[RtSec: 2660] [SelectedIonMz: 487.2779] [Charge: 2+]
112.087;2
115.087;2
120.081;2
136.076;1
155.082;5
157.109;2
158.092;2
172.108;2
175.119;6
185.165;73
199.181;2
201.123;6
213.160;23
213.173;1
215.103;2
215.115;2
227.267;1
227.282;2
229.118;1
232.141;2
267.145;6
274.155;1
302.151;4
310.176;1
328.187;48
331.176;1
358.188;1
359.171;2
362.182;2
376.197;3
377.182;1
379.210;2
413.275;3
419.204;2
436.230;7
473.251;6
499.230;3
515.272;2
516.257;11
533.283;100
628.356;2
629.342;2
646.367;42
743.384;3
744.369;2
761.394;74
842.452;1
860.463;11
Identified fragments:
mz,ion
533.283,y(5)
761.394,y(7)
185.165,a(2)
328.187,b(3)
646.367,y(6)
213.160,b(2)
860.463,y(8)
516.257,y(5)-NH3
436.230,y(4)
201.123,internal DL-CO
175.119,y(1)
267.145,y(5)^2
155.082,internal PG
302.151,internal PGF
743.384,y(7)-H2O
120.081,imm. F
215.103,internal VD
215.115,y(2)-NH3
232.141,y(2)
158.092,y(1)-NH3
112.087,imm. R-NH3
629.342,y(6)-NH3
744.369,y(7)-NH3
419.204,y(4)-NH3
157.109,y(1)-H2O
379.210,y(3)
362.182,y(3)-NH3
359.171,internal PGFG
310.176,b(3)-H2O
842.452,y(8)-H2O
229.118,internal DL
Likeliest peptide: LVDLPGFGR
Certainty: confident
Competing matches: none found
Modifications: none | Precursor mass error: +2.0 ppm | Explained intensity: 93% | Bond coverage: 8 of 8 | Precursor neutral mass: 972.541 Da | Cleavage: one end was not made by the enzyme

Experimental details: The proteins were cleaved with trypsin. The spectra were recorded with HCD fragmentation.